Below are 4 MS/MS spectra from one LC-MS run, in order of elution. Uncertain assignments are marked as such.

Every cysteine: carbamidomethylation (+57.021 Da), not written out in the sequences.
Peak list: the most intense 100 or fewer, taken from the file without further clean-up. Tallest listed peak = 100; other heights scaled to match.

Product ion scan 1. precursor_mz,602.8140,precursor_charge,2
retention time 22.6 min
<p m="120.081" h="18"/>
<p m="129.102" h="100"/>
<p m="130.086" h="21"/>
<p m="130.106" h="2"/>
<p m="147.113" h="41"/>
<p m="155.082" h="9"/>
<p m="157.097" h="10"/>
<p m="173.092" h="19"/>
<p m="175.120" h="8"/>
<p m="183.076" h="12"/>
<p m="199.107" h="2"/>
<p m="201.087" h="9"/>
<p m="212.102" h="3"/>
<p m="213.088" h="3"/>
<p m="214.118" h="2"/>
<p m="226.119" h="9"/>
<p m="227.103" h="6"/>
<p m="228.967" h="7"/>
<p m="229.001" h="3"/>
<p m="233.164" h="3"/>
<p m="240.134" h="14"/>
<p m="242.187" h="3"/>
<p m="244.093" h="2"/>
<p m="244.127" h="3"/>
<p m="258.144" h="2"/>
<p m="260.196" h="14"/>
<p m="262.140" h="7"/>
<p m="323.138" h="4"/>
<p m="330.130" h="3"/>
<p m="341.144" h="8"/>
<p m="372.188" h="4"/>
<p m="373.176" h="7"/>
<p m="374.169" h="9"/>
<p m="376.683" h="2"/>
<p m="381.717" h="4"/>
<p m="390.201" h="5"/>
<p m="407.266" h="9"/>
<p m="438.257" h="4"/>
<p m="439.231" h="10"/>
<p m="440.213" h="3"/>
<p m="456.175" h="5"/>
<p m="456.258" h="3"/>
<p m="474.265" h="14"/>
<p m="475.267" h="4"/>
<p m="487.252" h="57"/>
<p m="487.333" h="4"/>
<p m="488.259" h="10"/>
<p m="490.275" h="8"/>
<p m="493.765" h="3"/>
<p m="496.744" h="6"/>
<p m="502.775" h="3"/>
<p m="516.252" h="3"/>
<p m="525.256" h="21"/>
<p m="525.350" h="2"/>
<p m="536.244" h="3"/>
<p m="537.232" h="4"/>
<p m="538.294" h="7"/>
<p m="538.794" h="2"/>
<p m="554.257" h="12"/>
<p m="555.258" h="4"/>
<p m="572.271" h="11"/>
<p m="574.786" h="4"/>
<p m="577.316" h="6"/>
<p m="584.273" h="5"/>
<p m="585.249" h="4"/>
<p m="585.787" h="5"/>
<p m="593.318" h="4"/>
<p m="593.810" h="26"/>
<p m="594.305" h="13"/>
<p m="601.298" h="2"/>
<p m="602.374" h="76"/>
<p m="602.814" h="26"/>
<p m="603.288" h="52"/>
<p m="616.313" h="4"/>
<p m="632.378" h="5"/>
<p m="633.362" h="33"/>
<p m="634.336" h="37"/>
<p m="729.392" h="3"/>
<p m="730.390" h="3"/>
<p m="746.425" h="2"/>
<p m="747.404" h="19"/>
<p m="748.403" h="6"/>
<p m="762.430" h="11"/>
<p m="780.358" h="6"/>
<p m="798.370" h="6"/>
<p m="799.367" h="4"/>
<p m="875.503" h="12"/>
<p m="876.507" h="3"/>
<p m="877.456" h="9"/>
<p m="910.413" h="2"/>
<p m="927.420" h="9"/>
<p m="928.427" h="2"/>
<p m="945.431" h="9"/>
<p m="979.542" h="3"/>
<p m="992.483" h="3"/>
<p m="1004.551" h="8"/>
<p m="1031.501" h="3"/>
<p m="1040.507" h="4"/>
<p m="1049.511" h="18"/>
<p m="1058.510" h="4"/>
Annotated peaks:
ion	m/z
F immonium	120.081
y1-H2O	129.102
y1-NH3	130.086
y1-H2O iso1	130.106
y1	147.113
a2	173.092
b2-H2O	183.076
b2	201.087
y2-H2O	242.187
y2	260.196
b3	330.130
int NPQ(+0.98)	341.144
int EKN	372.188
int Q(+0.98)FI	390.201
y3	407.266
y7^2	438.257
b4-H2O	440.213
y8-H2O^2	493.765
y8^2	502.775
y9^2	538.294
y9^2 iso1	538.794
b5-H2O	554.257
b5-H2O iso1	555.258
b5	572.271
p-H2O^2	593.810
p^2	602.814
y5	633.362
y6	747.404
y6 iso1	748.403
b7-H2O	780.358
b7	798.370
b7 iso1	799.367
y7	875.503
y7 iso1	876.507
b8-H2O	927.420
b8-H2O iso1	928.427
b8	945.431
y8	1004.551
b9-H2O	1040.507
b9	1058.510
ID: EAEKNPQ(+0.98)FIK, 50%; or EAEKNPQ(+0.98)FLK, 50%

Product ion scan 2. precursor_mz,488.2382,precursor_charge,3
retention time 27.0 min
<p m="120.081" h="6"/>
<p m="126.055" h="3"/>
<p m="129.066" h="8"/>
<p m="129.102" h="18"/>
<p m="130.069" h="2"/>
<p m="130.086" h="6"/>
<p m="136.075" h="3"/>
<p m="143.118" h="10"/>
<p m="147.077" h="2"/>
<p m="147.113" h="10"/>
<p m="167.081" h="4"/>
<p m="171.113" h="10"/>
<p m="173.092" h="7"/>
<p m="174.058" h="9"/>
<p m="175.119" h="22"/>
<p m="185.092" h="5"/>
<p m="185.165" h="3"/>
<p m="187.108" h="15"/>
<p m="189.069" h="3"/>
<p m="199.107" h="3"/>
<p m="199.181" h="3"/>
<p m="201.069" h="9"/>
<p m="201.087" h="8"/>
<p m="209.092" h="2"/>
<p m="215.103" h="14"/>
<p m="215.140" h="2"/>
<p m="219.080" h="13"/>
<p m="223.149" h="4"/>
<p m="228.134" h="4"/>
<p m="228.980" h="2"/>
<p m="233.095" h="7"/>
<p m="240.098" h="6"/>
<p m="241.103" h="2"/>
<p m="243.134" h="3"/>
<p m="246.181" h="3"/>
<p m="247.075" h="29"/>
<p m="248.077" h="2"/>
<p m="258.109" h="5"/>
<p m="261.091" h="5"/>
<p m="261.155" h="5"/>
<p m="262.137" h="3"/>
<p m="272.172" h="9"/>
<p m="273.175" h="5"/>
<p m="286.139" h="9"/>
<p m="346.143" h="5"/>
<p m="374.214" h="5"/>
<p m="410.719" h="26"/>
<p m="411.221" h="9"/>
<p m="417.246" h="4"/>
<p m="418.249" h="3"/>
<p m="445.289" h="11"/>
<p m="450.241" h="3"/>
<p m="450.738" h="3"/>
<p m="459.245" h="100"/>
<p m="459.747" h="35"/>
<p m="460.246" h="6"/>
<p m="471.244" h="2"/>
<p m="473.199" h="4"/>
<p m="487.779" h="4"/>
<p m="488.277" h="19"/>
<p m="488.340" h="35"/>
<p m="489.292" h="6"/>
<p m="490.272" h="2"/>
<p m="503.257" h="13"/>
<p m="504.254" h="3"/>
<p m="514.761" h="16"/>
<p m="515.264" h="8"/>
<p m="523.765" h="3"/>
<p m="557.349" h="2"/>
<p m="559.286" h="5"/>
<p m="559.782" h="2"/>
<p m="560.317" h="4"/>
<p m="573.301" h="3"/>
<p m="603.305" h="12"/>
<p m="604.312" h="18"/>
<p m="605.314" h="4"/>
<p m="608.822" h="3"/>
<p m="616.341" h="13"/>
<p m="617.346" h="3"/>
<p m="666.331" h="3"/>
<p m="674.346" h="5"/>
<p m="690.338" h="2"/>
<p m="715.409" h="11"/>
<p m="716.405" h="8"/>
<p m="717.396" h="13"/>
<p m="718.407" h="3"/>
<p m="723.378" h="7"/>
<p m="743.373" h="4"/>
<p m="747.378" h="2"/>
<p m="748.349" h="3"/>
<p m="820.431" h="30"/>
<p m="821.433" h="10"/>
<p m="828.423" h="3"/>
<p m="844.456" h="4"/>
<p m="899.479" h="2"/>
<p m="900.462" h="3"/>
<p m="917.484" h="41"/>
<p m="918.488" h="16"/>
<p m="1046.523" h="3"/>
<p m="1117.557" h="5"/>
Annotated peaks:
ion	m/z
Y immonium	136.075
int VA-CO	143.118
int VA	171.113
int AE-CO	173.092
y1	175.119
int DV-CO	187.108
int AE	201.087
int DV	215.103
a2	219.080
y3^2	223.149
b2	247.075
b2 iso1	248.077
int DVA	286.139
b3	346.143
y6^2	410.719
y6^2 iso1	411.221
y3	445.289
y7-H2O^2	450.241
y7-NH3^2	450.738
y7^2	459.245
y7^2 iso1	459.747
y7^2 iso2	460.246
y8-H2O^2	514.761
y8-H2O^2 iso1	515.264
y8^2	523.765
y9^2	559.286
y4	560.317
y10^2	608.822
y11^2	666.331
y5	723.378
int PPYDQK(+14.02)	743.373
y6	820.431
y6 iso1	821.433
y7-H2O	899.479
y7-NH3	900.462
y7	917.484
y7 iso1	918.488
y8	1046.523
y9	1117.557
ID: MDVAEPPYDQK(+14.02)R, 85%

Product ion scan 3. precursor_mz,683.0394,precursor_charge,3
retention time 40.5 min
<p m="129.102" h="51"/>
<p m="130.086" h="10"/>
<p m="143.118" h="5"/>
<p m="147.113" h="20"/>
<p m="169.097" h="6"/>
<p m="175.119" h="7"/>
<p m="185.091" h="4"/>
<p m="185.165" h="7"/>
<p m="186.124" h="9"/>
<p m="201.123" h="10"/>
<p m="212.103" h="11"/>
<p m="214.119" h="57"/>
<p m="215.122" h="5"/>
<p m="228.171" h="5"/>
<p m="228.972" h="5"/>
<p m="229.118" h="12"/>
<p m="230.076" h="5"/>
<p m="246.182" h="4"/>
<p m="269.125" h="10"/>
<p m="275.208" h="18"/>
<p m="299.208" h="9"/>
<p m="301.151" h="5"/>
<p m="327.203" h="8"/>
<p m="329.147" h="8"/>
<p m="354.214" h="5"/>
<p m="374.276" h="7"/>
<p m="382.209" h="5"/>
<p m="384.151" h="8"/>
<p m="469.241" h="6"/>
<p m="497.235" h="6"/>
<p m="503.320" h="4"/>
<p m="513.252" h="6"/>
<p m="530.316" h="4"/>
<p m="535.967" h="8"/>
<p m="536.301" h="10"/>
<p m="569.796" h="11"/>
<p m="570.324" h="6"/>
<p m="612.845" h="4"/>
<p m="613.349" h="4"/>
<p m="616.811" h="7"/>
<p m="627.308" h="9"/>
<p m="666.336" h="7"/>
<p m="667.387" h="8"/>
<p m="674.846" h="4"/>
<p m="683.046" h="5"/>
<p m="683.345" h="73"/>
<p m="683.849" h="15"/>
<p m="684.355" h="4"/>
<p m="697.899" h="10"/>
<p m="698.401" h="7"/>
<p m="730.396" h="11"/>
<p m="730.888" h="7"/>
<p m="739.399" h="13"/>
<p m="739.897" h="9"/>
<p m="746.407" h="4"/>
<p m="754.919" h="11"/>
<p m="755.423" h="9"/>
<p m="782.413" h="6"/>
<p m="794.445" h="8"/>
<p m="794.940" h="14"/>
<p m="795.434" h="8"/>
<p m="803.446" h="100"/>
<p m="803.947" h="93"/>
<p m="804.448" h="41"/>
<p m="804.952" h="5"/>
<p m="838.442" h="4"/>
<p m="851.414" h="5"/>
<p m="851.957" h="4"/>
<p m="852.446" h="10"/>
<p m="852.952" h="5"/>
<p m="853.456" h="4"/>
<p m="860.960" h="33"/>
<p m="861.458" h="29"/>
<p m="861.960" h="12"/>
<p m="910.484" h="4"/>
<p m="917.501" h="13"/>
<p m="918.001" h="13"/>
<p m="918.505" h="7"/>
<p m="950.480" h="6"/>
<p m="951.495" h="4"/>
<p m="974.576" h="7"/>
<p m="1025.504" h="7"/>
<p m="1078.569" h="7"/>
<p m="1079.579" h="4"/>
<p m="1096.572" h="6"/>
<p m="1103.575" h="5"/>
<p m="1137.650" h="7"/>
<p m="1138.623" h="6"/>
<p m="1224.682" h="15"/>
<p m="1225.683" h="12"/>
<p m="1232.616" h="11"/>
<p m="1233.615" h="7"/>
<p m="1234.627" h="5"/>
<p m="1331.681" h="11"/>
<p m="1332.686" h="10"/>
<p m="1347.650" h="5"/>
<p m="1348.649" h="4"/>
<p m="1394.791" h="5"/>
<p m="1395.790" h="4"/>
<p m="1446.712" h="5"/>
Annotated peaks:
ion	m/z
y1-H2O	129.102
y1-NH3	130.086
y1	147.113
a3	186.124
int LS	201.123
int PN	212.103
b3	214.119
b3 iso1	215.122
int VK	228.171
int ID	229.118
int PNG	269.125
y2	275.208
a4	299.208
b4	327.203
y3	374.276
int PNGL	382.209
int DPNG	384.151
int PNGLS	469.241
y4	503.320
y10^2	612.845
y10^2 iso1	613.349
y12^2	697.899
y12^2 iso1	698.401
y13-NH3^2	746.407
y13^2	754.919
y13^2 iso1	755.423
y14-H2O^2	794.445
y14-NH3^2	794.940
y14-NH3^2 iso1	795.434
y14^2	803.446
y14^2 iso1	803.947
y14^2 iso2	804.448
y14^2 iso3	804.952
y15-H2O^2	851.957
y15-NH3^2	852.446
y15-NH3^2 iso1	852.952
y15-NH3^2 iso2	853.456
y15^2	860.960
y15^2 iso1	861.458
y15^2 iso2	861.960
y16^2	917.501
y16^2 iso1	918.001
y16^2 iso2	918.505
y9	1137.650
y10	1224.682
y10 iso1	1225.683
y12	1394.791
y12 iso1	1395.790
ID: GGVIDPNGLSYSK(+14.02)LEEVKK, 85%

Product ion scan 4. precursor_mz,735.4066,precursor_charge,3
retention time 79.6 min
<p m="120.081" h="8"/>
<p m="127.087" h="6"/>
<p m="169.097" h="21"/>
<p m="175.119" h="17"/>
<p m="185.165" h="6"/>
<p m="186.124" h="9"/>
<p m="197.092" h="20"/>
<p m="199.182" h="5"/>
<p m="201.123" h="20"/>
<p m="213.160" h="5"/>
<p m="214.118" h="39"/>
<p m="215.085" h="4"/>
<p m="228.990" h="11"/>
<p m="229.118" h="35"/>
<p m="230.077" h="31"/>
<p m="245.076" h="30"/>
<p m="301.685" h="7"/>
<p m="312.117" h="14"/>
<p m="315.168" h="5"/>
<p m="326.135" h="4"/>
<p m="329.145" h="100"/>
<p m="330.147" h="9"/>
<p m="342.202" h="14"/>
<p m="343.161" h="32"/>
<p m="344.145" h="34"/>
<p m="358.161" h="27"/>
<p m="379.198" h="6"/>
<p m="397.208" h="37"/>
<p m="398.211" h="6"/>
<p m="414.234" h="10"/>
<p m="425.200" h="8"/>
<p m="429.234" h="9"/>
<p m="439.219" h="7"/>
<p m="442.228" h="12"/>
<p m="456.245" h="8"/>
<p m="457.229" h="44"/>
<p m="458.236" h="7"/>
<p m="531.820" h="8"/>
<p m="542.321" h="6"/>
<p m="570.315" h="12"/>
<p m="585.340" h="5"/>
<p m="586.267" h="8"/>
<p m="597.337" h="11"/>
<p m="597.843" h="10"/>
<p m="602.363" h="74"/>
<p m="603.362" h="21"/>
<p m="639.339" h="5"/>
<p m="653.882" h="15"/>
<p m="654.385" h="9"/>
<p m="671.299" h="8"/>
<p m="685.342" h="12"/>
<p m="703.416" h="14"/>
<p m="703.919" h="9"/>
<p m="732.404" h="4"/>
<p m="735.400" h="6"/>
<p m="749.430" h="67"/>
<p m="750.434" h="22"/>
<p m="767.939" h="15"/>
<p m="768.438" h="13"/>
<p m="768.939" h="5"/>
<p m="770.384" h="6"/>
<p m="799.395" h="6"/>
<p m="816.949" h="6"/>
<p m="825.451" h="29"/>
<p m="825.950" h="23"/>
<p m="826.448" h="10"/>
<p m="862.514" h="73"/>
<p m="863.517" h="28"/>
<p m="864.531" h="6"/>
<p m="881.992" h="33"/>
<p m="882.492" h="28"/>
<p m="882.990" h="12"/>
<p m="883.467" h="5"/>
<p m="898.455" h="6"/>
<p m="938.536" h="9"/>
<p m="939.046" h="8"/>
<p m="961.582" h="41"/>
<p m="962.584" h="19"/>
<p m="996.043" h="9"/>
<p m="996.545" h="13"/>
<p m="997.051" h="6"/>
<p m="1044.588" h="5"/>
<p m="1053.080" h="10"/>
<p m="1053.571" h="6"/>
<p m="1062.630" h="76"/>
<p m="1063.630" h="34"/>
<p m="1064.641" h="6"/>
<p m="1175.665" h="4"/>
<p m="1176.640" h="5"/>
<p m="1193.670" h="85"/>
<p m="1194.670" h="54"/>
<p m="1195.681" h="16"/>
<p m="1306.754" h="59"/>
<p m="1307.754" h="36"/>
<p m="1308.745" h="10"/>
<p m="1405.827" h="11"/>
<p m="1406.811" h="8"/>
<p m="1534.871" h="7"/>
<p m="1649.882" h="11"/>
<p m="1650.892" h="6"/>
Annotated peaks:
ion	m/z
F immonium	120.081
y1	175.119
int VI-CO	185.165
a2	186.124
b2-NH3	197.092
int TV	201.123
int VI	213.160
b2	214.118
int DL	229.118
int ND	230.077
int DE	245.076
y5^2	301.685
b3-NH3	312.117
int DEV-H2O	326.135
b3	329.145
b3 iso1	330.147
int DLL	342.202
int NDL	343.161
int DEV	344.145
int LDE	358.161
a4	414.234
b4-NH3	425.200
b4	442.228
int NDLL	456.245
int DLLD	457.229
int DLLD iso1	458.236
y9^2	531.820
y5-NH3	585.340
y10^2	597.337
y10^2 iso1	597.843
y5	602.363
y5 iso1	603.362
y11^2	653.882
y11^2 iso1	654.385
y12^2	703.416
y12^2 iso1	703.919
y6-NH3	732.404
p^3	735.400
y6	749.430
y6 iso1	750.434
y13^2	767.939
y13^2 iso1	768.438
y13^2 iso2	768.939
y14^2	825.451
y14^2 iso1	825.950
y14^2 iso2	826.448
y7	862.514
y7 iso1	863.517
y15^2	881.992
y15^2 iso1	882.492
y15^2 iso2	882.990
b8	898.455
y16^2	938.536
y8	961.582
y8 iso1	962.584
y17^2	996.043
y17^2 iso1	996.545
y17^2 iso2	997.051
y18^2	1053.080
y9	1062.630
y9 iso1	1063.630
y9 iso2	1064.641
y10-H2O	1175.665
y10-NH3	1176.640
y10	1193.670
y10 iso1	1194.670
y10 iso2	1195.681
y11	1306.754
y11 iso1	1307.754
y12	1405.827
y13	1534.871
y14	1649.882
y14 iso1	1650.892
ID: VNDLLDEVIMTVLFPSTK(+14.02)R, 85%

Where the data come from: Sample conditions: organism: Metallosphaera javensis; material: whole cells; treatment: none (host monoculture). The digesting enzyme was trypsin. Instrument: Orbitrap Exploris 480 (fragmentation by HCD).